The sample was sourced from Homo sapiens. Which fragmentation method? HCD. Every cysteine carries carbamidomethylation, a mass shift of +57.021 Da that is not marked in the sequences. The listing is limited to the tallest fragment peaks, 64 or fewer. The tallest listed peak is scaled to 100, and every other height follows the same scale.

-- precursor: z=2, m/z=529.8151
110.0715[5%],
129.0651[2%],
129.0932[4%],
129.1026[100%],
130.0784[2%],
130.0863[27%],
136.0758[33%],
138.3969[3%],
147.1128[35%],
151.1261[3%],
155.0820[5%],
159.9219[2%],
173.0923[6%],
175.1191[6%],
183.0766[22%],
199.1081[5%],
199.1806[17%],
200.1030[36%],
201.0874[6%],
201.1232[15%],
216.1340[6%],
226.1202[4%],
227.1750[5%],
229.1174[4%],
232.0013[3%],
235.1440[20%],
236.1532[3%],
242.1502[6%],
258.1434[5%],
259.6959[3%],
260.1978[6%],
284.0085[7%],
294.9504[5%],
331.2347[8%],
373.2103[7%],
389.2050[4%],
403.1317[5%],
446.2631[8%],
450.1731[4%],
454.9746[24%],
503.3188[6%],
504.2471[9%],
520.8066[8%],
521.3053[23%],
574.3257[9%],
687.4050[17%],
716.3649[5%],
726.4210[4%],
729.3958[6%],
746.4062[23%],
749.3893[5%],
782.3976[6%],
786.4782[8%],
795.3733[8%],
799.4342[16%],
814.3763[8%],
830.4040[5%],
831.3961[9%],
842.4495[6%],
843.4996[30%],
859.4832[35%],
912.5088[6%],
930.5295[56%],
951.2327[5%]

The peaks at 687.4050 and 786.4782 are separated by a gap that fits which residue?
That is a gap of 99.0732, so it matches valine (V) (residue mass 99.0684).

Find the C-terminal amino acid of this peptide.
K = lysine.

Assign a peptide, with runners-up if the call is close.
KSGVIQDALK
Confidence: 99%

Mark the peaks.
y1-H2O at 129.1026, y1-NH3 at 130.0863, y1 at 147.1128, b2-NH3 at 199.1081, b2 at 216.1340, y2 at 260.1978, y3 at 331.2347, y4 at 446.2631, parent-H2O++ at 520.8066, parent-NH3++ at 521.3053, y5 at 574.3257, y6 at 687.4050, b8-NH3 at 782.3976, y7 at 786.4782, b8 at 799.4342, y8 at 843.4996, b9 at 912.5088, y9 at 930.5295

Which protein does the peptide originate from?
Kinectin (KTN1, Q86UP2), residues 311 to 320.

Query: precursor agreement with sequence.
Referenced to the computed m/z of 529.8139, the error is +2.3 ppm.

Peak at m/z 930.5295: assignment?
Identity of m/z 930.5295: y9 - the last 9 residues (SGVIQDALK), charge 1+.